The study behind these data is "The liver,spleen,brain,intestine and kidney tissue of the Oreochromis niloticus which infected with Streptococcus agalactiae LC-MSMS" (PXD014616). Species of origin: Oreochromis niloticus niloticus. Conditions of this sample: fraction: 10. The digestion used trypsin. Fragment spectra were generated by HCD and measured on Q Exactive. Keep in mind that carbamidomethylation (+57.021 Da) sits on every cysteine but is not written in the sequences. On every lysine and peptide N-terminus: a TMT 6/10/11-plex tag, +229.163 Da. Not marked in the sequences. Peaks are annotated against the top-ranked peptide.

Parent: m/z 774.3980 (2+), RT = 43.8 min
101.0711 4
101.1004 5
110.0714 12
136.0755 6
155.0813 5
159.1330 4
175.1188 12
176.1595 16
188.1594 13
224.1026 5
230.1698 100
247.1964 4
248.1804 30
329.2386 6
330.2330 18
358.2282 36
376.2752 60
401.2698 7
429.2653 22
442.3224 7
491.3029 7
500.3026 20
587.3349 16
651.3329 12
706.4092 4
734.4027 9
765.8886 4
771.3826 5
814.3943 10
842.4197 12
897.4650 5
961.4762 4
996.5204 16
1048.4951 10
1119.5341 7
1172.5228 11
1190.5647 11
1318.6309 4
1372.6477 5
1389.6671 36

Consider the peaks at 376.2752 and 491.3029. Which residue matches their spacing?
The difference is 115.0277, which corresponds to aspartate (D), residue mass 115.0269.

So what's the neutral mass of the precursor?
A neutral mass of 1546.781 Da follows from (m/z − 1.00728) × 2.

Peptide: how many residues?
A total of 9 residues.

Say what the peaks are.
y(1) 376.2752, y(2) 491.3029, y(3) 651.3329, y(4) 814.3943, y(6) 1048.4951, y(7) 1119.5341, y(8) 1190.5647, b(1) 358.2282, b(2) 429.2653, b(3) 500.3026, b(4) 587.3349, b(5) 734.4027, b(6) 897.4650, b(8) 1172.5228, a(1) 330.2330, a(2) 401.2698, a(5) 706.4092, precursor-NH3^2 765.8886, immonium Q 101.0711, immonium Y 136.0755, tag ion 230.1698

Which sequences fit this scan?
1. QAASFYCDK, high, 99%

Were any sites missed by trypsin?
None.

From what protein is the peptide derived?
4-hydroxyphenylpyruvate dioxygenase (hpda, I3K4K0), residues 17 to 25.

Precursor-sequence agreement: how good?
-2.7 ppm, based on a calculated m/z of 774.4001.

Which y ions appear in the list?
y1, y2, y3, y4, y6, y7 and y8.